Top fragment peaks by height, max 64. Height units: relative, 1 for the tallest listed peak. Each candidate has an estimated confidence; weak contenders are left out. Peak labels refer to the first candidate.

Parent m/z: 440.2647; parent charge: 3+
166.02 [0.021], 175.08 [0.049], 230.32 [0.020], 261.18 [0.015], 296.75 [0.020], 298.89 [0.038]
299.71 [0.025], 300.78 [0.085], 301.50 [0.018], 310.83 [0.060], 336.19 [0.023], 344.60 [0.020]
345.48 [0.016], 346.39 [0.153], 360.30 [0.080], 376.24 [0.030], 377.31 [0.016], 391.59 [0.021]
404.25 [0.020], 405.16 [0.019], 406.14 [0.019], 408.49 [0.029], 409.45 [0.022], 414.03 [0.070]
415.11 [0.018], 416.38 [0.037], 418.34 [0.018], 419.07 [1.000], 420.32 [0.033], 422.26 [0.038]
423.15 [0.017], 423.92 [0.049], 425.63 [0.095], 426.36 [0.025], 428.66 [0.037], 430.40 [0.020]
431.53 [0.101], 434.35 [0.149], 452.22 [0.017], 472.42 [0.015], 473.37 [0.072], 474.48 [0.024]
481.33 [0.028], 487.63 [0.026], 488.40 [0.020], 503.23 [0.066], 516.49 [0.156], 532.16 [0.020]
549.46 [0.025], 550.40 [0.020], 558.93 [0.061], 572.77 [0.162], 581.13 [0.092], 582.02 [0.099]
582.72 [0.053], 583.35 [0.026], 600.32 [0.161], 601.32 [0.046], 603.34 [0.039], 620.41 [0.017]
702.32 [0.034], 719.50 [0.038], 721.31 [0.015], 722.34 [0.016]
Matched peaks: 175.08 = y1 +R, 416.38 = y4 +AGL, 503.23 = y5 +S, 600.32 = y6 +P, 300.78 = y6(2+), 719.50 = b4, 360.30 = b4(2+), 516.49 = b8(2+), 572.77 = b9(2+) +L, 603.34 = b3-NH3, 434.35 = parent-H2O(3+), 601.32 = y6 13C
Hits:
1) (tmt)-RYAVPSAGLR 0.99
Modifications: a TMT 6/10/11-plex tag on the N-terminus
Elemental formula: C56[13C]4H100N17[15N]O15
Calculated monoisotopic mass: 1317.7720 Da
Intensity explained: 28%
Source protein: DNA-dependent protein kinase catalytic subunit (PRKDC, P78527)
Residues: 264-273
Neutral mass: 1317.772 Da
Order not fixed by the main ion series: R1-V4, A7-G8

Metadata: The sample was taken from Homo sapiens. Sample details: run type: fraction series; material: hiPSC-derived pancreatic endocrine cells and adult pancreatic islets (mixed in TMT pool); extract: basic pH reversed-phase peptide fraction. Proteins were subjected to digestion with trypsin. Note that the data were acquired on Orbitrap Fusion with CID fragmentation. MS2 resolution: low (0.5 m/z tolerance).